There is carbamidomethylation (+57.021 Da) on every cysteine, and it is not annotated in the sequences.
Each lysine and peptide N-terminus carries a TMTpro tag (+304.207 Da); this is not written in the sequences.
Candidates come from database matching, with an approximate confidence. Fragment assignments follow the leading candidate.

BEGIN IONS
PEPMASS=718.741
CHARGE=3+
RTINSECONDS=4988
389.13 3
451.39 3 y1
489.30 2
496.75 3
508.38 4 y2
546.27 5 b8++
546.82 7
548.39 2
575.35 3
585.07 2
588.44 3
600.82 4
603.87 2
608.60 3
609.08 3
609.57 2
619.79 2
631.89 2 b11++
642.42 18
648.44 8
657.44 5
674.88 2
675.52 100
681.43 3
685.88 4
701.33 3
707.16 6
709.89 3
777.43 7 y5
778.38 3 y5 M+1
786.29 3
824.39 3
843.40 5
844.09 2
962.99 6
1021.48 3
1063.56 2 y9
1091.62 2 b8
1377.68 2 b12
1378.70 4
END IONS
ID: FGEAVALVGGGDPATGK
Confidence: 90%
Modifications: only the fixed ones
Share of listed intensity explained: 12%
Bond coverage: 5 of 16
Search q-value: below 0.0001
From protein: 2-deoxy-scyllo-inosamine dehydrogenase (KY5_6806c, A0A291QK23)
Position in protein: 316-332
Organism: Streptomyces formicae
Measured neutral mass: 2153.201 Da
Order not fixed by the main ion series: F1-V8, P13-T15

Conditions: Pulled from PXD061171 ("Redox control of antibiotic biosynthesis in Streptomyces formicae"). Sampled organism(s): Streptomyces formicae. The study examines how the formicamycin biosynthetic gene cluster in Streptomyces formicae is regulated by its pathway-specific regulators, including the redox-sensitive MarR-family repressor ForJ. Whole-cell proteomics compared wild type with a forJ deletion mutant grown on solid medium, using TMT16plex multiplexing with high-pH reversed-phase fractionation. The sample: material: whole-cell biomass; medium: SFM agar; time: 5 days growth. Digestion enzyme: trypsin. The measurements used Orbitrap Eclipse as the mass spectrometer and CID for fragmentation. Fragments were measured at unit resolution, so match them within 0.5 m/z.